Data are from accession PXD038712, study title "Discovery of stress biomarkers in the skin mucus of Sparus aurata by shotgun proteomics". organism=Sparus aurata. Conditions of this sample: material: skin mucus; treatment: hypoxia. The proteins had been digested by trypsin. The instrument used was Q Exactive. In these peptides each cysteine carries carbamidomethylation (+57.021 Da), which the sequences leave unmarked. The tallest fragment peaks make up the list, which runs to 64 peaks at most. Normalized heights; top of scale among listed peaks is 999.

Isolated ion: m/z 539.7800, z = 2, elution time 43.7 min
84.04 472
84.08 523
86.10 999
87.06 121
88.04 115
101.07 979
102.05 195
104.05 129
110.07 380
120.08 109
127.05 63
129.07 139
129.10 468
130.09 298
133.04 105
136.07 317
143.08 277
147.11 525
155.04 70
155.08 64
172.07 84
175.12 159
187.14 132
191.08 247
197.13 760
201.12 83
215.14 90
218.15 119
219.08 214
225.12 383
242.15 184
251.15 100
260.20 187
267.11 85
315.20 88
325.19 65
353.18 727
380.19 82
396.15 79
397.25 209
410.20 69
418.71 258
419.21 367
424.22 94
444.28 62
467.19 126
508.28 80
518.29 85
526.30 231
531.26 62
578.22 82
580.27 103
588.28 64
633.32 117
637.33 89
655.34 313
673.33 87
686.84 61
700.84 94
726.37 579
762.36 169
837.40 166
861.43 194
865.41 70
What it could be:
- [Gln->pyro-Glu]-QLQAEEHLK (confident)
Modifications: cyclisation to pyroglutamate on the N-terminus | Molecular formula: C47H75N13O16 | Monoisotopic mass: 1077.5455 Da | Matched intensity: 72% | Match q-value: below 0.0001 | Protein match: Myosin-9 (MYH9, A0A671YDP7) | Residues: 887-895 | Protein's organism: Sparus aurata | Order not fixed by the main ion series: Q1-L2
Fragment ions:
84.04	a1+
84.08	imm K-NH3
86.10	imm L/I
101.07	imm Q
102.05	imm E
110.07	imm H
129.10	y1-H2O+
130.09	y1-NH3+
147.11	y1+
197.13	a2+
225.12	b2+
242.15	int. LQ
251.15	int. HL
260.20	y2+
267.11	int. EH
325.19	a3+
353.18	b3+
380.19	int. EHL
396.15	int. EEH
397.25	y3+
418.71	y7-H2O++
419.21	y7-NH3++
424.22	b4+
467.19	int. AEEH
508.28	y4-H2O+
526.30	y4+
531.26	precursor-NH3++
637.33	y5-H2O+
655.34	y5+
726.37	y6+
837.40	y7-NH3+